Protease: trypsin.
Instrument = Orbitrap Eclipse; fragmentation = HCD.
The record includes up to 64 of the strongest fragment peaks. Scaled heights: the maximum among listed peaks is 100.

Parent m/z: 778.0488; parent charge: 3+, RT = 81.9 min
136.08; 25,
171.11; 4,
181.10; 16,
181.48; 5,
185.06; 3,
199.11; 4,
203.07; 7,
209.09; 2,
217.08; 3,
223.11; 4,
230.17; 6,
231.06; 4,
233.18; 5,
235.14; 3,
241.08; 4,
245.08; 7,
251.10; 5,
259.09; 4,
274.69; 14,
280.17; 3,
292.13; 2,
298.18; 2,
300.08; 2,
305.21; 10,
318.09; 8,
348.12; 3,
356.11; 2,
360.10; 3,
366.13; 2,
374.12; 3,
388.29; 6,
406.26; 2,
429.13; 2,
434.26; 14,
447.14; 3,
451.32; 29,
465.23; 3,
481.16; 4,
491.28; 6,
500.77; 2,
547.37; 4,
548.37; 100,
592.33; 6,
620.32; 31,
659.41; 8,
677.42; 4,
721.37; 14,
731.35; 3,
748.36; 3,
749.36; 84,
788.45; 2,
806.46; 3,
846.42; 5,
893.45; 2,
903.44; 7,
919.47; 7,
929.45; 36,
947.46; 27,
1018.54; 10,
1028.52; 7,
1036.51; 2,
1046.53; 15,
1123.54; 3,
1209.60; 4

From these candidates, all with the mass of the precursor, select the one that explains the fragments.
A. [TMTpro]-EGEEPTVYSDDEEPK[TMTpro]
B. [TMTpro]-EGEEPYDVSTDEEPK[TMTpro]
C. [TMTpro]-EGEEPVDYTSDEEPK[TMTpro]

Option A, [TMTpro]-EGEEPTVYSDDEEPK[TMTpro]. Matched b and y ions per candidate: 15 for A, 10 for B and 10 for C.

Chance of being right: 99%
Marked peaks: 136.08 -> imm(Y); 171.11 -> PT-28 internal; 181.10 -> PT-18 internal; 185.06 -> SD-18 internal; 199.11 -> PT internal; 203.07 -> SD internal; 217.08 -> DE-28 internal; 223.11 -> YS-28 internal; 231.06 -> DD internal; 241.08 -> EE-18 internal; 245.08 -> DE internal; 251.10 -> YS internal; 259.09 -> EE internal; 274.69 -> y2^2+; 280.17 -> PTV-18 internal; 298.18 -> PTV internal; 300.08 -> SDD-18 internal; 305.21 -> intact tag; 318.09 -> SDD internal; 348.12 -> YSD-18 internal; 356.11 -> DEE-18 internal; 360.10 -> DDE internal; 366.13 -> YSD internal; 374.12 -> DEE internal; 406.26 -> a1; 434.26 -> b1; 447.14 -> SDDE internal; 451.32 -> y1; 481.16 -> YSDD internal; 491.28 -> b2; 548.37 -> y2; 592.33 -> a3; 620.32 -> b3; 659.41 -> y3-18; 677.42 -> y3; 721.37 -> a4; 731.35 -> b4-18; 749.36 -> b4; 788.45 -> y4-18; 806.46 -> y4; 846.42 -> b5; 919.47 -> a6; 929.45 -> b6-18; 947.46 -> b6; 1018.54 -> a7; 1028.52 -> b7-18; 1036.51 -> y6; 1046.53 -> b7; 1123.54 -> y7; 1209.60 -> b8